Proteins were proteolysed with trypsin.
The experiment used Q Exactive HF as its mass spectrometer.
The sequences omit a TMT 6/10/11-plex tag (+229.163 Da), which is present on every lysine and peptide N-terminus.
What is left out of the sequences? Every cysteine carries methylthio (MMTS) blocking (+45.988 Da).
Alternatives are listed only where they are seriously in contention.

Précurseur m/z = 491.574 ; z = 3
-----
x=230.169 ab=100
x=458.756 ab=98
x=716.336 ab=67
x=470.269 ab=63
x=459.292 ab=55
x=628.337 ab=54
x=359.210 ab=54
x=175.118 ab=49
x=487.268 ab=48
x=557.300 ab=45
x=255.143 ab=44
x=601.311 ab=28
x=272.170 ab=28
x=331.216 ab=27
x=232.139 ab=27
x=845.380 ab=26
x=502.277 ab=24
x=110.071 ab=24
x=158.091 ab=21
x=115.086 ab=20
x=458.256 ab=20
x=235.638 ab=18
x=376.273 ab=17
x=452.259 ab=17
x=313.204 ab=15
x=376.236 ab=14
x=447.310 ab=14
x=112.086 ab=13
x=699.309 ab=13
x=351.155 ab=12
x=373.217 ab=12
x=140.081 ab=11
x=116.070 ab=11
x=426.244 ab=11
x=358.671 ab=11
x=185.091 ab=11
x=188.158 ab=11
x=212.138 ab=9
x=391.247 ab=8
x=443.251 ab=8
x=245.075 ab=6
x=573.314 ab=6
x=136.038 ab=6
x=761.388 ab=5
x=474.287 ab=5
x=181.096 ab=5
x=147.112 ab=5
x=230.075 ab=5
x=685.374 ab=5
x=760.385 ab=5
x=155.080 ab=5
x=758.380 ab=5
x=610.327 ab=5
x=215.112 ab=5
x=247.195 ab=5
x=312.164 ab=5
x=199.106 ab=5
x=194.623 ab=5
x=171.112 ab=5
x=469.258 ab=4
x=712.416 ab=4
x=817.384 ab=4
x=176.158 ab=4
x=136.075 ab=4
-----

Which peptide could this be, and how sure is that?
EQNDEASPTPR
Probability correct: 99%

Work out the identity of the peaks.
175.118 y1; 272.170 y2; 373.217 y3; 470.269 y4; 235.638 y4²⁺; 557.300 y5; 628.337 y6; 359.210 b1; 487.268 b2; 601.311 b3; 716.336 b4; 845.380 b5; 158.091 y1-NH3; 255.143 y2-NH3; 452.259 y4-H2O; 610.327 y6-H2O; 469.258 b2-H2O; 699.309 b4-NH3; 331.216 a1; 573.314 a3; 817.384 a5; 171.112 internal PT-CO; 181.096 internal PT-H2O; 185.091 internal SP; 199.106 internal PT; 230.075 internal ND; 245.075 internal DE; 112.086 R-NH3 immonium; 230.169 tag ion

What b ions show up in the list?
b1, b2, b3, b4 and b5.

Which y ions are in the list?
y1, y2, y3, y4, y5 and y6.